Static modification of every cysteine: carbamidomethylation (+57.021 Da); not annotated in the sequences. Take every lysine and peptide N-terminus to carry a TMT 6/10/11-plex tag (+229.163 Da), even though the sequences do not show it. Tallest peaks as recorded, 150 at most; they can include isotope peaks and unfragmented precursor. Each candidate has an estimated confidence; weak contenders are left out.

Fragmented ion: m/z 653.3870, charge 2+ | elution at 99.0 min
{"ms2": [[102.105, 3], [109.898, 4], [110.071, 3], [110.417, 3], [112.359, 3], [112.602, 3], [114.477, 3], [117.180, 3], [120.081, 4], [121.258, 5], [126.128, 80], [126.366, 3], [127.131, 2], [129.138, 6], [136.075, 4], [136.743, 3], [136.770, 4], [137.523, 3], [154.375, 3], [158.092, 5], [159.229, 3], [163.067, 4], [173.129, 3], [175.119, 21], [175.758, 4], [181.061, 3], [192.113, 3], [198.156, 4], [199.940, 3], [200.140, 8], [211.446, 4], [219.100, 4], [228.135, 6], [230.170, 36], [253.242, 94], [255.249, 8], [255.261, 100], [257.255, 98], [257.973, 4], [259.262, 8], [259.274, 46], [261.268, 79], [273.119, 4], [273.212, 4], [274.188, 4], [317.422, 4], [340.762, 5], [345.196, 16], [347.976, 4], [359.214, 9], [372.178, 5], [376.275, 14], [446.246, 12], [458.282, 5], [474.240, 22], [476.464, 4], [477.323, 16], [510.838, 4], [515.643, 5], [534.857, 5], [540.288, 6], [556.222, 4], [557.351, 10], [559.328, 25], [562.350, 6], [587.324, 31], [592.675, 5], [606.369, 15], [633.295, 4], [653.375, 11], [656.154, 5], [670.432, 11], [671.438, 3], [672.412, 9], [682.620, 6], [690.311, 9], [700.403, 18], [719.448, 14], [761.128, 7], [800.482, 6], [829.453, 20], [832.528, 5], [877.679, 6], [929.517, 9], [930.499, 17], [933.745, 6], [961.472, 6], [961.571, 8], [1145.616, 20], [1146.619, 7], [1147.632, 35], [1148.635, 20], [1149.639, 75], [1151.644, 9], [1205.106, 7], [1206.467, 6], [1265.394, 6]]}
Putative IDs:
#1 DELIETK [confident, 98%]
Mods: only the fixed ones; Precursor mass error: +0.1 ppm; Share of listed intensity explained: 28%; Precursor neutral mass: 1304.759 Da; Order taken from the database: none
Fragment ions:
126.128,tag reporter
127.131,tag reporter
129.138,tag reporter
230.170,intact tag
345.196,b1
376.275,y1
446.246,a2
474.240,b2
477.323,y2
559.328,a3
587.324,b3
606.369,y3
672.412,a4
700.403,b4
719.448,y4
829.453,b5
832.528,y5
930.499,b6
961.571,y6

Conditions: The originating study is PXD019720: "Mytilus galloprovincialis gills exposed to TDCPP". Sample species: Mytilus galloprovincialis. Experimental condition: run type: fraction series; material: gills; mixed conditions: control, solvent control (acetone) and TDCPP 10 µg/L at 7 and 28 days; extract: high pH reversed-phase peptide fraction; fraction: fraction 1. The protease used was trypsin. Analysis was carried out on LTQ Orbitrap Elite.